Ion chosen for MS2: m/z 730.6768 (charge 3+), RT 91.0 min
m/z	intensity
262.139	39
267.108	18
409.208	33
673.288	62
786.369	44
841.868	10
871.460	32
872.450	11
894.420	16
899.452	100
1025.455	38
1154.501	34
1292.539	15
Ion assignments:
* 262.14 = y2
* 267.11 = internal HE
* 409.21 = y3
* 673.29 = b6
* 786.37 = b7
* 841.87 = b15^2
* 871.46 = a8
* 894.42 = y8
* 899.45 = b8
* 1025.46 = y9
* 1154.50 = y10
Best match: TREGNDLIHEMEEAGVFDK
Match probability: 99%
Other candidates: n/a
Modified residues: none
Chemical formula: C92H144N26O34S
Theoretical neutral mass: 2189.0059 Da
Share of listed intensity explained: 94%
Bond coverage: 9 of 18
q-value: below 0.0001
Order not shown by the fragments: T1-D6, E12-G15, D18-K19

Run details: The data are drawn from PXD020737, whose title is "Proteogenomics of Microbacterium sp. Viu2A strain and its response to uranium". The sample was obtained from Microbacterium sp. Recorded for this sample: strain: Viu2A. Cleavage enzyme: trypsin. Tandem mass spectra were obtained on Q Exactive HF.